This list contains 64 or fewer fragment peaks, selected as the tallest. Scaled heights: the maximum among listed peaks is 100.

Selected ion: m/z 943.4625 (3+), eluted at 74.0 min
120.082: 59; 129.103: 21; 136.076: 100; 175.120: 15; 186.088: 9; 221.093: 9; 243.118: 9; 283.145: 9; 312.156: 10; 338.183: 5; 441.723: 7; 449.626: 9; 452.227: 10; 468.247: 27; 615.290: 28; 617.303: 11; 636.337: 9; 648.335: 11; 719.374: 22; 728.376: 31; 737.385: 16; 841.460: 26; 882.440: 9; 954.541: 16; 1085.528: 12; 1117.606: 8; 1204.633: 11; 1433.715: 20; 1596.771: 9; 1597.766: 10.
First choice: (cam)-VPVDPATYGQFYGGDSYIILYNYR (0.70)
Observed mass: 2827.366 Da
Peak labels: 175.120 [y1] | 338.183 [y2] | 452.227 [y3] | 615.290 [y4] | 728.376 [y5] | 841.460 [y6] | 954.541 [y7] | 1117.606 [y8] | 1204.633 [y9] | 1433.715 [y12] | 1596.771 [y13] | 468.247 [b4] | 636.337 [b6] | 737.385 [b7] | 1085.528 [b10] | 719.374 [b7-H2O] | 882.440 [b8-H2O] | 129.103 [a1] | 186.088 [int(GQ)] | 221.093 [int(YG)] | 312.156 [int(PVD)] | 120.082 [imm F] | 136.076 [imm Y] | 1597.766 [y13 isotope]

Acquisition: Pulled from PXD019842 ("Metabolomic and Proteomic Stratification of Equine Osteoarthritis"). This sample is of Equus caballus origin. Sample details: material: synovial fluid; extract: ProteoMiner depleted. The proteins had been digested by trypsin. Instrument for these spectra: Q Exactive.